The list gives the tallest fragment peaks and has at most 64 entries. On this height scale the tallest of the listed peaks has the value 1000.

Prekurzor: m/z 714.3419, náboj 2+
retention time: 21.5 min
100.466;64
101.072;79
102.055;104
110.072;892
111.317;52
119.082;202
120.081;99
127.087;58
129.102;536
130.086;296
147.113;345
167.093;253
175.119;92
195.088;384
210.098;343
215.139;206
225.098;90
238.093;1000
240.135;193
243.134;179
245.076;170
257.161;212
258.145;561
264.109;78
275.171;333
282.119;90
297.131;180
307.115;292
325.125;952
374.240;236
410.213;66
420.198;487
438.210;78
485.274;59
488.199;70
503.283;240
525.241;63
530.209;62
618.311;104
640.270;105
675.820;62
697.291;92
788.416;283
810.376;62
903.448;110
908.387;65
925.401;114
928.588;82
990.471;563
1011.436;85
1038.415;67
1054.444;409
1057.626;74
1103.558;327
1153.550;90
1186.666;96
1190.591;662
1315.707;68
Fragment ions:
m/z 147.11: y1
m/z 275.17: y2
m/z 374.24: y3
m/z 503.28: y4
m/z 618.31: y5
m/z 788.42: y7
m/z 903.45: y8
m/z 990.47: y9
m/z 1103.56: y10
m/z 1190.59: y11
m/z 238.09: b2
m/z 325.13: b3
m/z 438.21: b4
m/z 525.24: b5
m/z 640.27: b6
m/z 697.29: b7
m/z 810.38: b8
m/z 925.40: b9
m/z 1054.44: b10
m/z 129.10: y1-H2O
m/z 130.09: y1-NH3
m/z 257.16: y2-H2O
m/z 258.15: y2-NH3
m/z 485.27: y4-H2O
m/z 307.12: b3-H2O
m/z 420.20: b4-H2O
m/z 210.10: a2
m/z 297.13: a3
m/z 410.21: a4
m/z 225.10: internal HS
m/z 245.08: internal DE
m/z 101.07: imm. Q
m/z 102.06: imm. E
m/z 110.07: imm. H
Best hit: (carb)-GHSLSDGLDEVQK - probable
Mods: carbamylation on the N-terminus
Elemental formula: C58H94N18O24
Share of listed intensity explained: 79%
Bond coverage: 11 of 12
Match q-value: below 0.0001

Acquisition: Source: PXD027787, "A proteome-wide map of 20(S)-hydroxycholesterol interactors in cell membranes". Species sampled: Mus musculus. Biotinylated probe pulldowns from NIH3T3 cell lysates; on-bead reduction, alkylation and trypsin digestion; C18 stage-tip desalting; TMT6/TMT10 labelling or label-free; Orbitrap Eclipse with real-time search and Q Exactive HF. Sample details: strain: NIH3T3; material: cell lysate; extract: biotinylated 20(S)-hydroxycholesterol probe pulldown. Proteins were digested with trypsin. How were the ions fragmented? By HCD.